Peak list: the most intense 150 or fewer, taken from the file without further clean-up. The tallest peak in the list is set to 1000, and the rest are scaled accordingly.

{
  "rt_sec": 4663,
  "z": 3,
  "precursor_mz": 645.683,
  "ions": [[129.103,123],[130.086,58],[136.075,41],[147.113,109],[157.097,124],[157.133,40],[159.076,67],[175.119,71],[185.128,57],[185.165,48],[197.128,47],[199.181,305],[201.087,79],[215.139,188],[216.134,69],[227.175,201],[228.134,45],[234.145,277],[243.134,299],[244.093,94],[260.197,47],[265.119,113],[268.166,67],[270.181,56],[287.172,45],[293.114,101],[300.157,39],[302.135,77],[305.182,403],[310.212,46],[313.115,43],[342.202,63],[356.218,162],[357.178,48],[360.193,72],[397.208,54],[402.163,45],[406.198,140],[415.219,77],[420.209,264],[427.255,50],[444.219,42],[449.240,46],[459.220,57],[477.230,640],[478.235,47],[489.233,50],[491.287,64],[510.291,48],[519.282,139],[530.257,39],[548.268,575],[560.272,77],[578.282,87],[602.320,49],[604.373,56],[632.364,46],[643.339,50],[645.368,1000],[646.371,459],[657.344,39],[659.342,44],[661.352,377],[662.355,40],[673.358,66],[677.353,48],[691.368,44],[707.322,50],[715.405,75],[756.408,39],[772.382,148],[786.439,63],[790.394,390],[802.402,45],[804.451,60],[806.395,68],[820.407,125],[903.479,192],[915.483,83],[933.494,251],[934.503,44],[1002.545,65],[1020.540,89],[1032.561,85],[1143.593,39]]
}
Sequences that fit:
  ILEYLTAEVLELAGN[+0.9840]ASK	very high
Formula: C87H143N19O30
Calculated mass: 1934.0248 Da
Intensity explained: 69%
Precursor neutral mass: 1934.027 Da
Peak identities:
y1: 147.113
y2: 234.145
y3: 305.182
y4: 420.209
y5: 477.230
y6: 548.268
y7: 661.352
y8: 790.394
y9: 903.479
y10: 1002.545
b2: 227.175
b3: 356.218
b4: 519.282
b5: 632.364
b7: 804.451
b8: 933.494
b9: 1032.561
y1-18: 129.103
y1-17: 130.086
y2-18: 216.134
y3-18: 287.172
y5-18: 459.220
y6-18: 530.257
y7-18: 643.339
y8-18: 772.382
b6-18: 715.405
b7-18: 786.439
b8-18: 915.483
a2: 199.181
a4: 491.287
a5: 604.373
internal LA-28: 157.133
internal AS: 159.076
internal LA: 185.128
internal LT-18: 197.128
internal AE: 201.087
internal LT: 215.139
internal LE: 243.134
internal AGN[+0.9840]: 244.093
internal EY-28: 265.119
internal EY: 293.114
internal AEV: 300.157
internal TAE: 302.135
internal EVL: 342.202
internal LAGN[+0.9840]: 357.178
internal LEY: 406.198
internal LTAE: 415.219
internal LELA: 427.255
internal YLTA: 449.240
immonium Y: 136.075
y5 isotope: 478.235
y7 isotope: 662.355
b8 isotope: 934.503

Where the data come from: The sample analysed here came from Homo sapiens. A draft map of the human proteome built by deep proteomic profiling of 30 histologically normal human samples: 17 adult tissues, 7 fetal tissues and 6 purified primary blood cell types. Each sample was fractionated at protein level (SDS-PAGE gel) or peptide level (basic reversed-phase), and each fraction was analysed by high-resolution LC-MS/MS on two Orbitrap instruments. Fragmentation: HCD.